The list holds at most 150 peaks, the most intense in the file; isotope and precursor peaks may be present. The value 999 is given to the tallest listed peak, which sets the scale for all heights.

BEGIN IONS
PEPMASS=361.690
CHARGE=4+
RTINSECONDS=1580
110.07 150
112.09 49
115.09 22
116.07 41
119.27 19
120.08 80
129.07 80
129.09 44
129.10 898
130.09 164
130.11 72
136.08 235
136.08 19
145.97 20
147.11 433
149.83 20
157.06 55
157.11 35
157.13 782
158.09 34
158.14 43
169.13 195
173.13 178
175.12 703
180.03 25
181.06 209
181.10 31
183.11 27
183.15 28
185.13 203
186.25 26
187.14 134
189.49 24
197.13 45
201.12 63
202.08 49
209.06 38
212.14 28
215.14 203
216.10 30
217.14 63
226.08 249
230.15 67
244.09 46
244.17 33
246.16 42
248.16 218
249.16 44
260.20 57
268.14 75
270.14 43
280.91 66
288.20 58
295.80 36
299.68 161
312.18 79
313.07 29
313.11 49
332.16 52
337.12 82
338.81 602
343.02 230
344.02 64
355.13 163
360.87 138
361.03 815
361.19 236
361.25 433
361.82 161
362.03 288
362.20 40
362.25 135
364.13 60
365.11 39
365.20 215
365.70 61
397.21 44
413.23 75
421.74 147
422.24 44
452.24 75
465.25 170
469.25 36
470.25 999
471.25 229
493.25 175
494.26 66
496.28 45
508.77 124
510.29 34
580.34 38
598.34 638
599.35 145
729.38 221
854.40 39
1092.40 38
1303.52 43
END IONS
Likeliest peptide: ALENSSLMKGTHR - confident, 99%
PTMs: none; Matched intensity: 43%; Backbone bonds with an ion: 10 of 12; Protein: Proline dehydrogenase 1, mitochondrial (PRODH, O43272); Location: 565-577; Organism: Homo sapiens; Neutral mass: 1442.731 Da
Marked peaks: imm. H = 110.07, imm. R-NH3 = 112.09, y1-H2O = 157.11, a2 = 157.13, y1-NH3 = 158.09, a2+i = 158.14, internal SL-CO = 173.13, y1 = 175.12, internal SL-H2O = 183.11, b2 = 185.13, internal SL = 201.12, internal NS = 202.08, internal EN-CO = 216.10, internal EN-H2O = 226.08, internal EN = 244.09, y5²⁺ = 299.68, y2 = 312.18, internal SLM = 332.16, y6²⁺ = 365.20, y6²⁺+i = 365.70, y3 = 413.23, y7²⁺ = 421.74, y7²⁺+i = 422.24, y4-H2O = 452.24, y8²⁺ = 465.25, y4 = 470.25, y4+i = 471.25, y9²⁺ = 508.77, y5-H2O = 580.34, y5 = 598.34, y5+i = 599.35, y6 = 729.38

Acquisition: Sample source (organism): Homo sapiens. The sample was digested using trypsin. Fragmentation: HCD.